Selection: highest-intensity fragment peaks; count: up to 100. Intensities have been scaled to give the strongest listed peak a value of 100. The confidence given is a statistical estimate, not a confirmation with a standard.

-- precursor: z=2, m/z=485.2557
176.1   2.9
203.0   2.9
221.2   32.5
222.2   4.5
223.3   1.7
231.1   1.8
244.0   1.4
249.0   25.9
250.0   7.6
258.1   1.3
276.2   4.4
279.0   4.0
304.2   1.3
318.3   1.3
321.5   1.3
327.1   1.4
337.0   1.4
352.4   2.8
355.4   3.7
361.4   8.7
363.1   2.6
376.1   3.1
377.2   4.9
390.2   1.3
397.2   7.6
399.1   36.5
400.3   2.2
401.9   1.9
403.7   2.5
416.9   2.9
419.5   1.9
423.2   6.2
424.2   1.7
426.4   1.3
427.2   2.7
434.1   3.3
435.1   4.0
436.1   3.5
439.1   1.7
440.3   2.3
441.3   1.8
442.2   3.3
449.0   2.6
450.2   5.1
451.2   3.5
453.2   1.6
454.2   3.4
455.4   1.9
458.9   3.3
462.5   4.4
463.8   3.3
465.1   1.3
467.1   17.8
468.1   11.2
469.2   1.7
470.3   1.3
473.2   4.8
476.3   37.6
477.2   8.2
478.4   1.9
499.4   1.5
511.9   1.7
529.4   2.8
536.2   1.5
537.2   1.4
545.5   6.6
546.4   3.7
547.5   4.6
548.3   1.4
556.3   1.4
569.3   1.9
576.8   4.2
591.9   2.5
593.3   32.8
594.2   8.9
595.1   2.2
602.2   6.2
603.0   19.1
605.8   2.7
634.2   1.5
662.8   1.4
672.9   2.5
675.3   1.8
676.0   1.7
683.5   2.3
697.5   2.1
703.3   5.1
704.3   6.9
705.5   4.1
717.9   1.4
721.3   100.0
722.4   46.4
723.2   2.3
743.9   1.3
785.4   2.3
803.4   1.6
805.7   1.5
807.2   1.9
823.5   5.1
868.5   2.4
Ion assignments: y2+ (276.2), y3+ (423.2), y5+ (593.3), y6+ (721.3), y6++ (361.4), y7+ (868.5), b2+ (249.0), b3+ (377.2), b4+ (434.1), b7+ (823.5), y6-H2O+ (703.3), y6-NH3+ (704.3), a2+ (221.2), precursor-H2O++ (476.3), y3+ 13C (424.2), y5+ 13C (594.2), y6-NH3+ 13C (705.5), y6+ 13C (722.4)
Likeliest peptide: TFQGLFEK
How sure: secure
PTMs: none
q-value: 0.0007
Species: Ceratopteris richardii
Observed mass: 968.497 Da

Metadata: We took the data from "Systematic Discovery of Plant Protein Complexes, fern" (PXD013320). The sample is from Ceratopteris richardii. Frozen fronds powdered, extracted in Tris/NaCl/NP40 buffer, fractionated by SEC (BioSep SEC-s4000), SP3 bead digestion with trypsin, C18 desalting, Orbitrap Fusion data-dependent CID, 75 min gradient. The sample: run type: fraction series; material: frond extract; extract: native extract, size exclusion chromatography. Digestion protease: trypsin. Spectrometer: Orbitrap Fusion. Fragment tolerance: 0.5 m/z.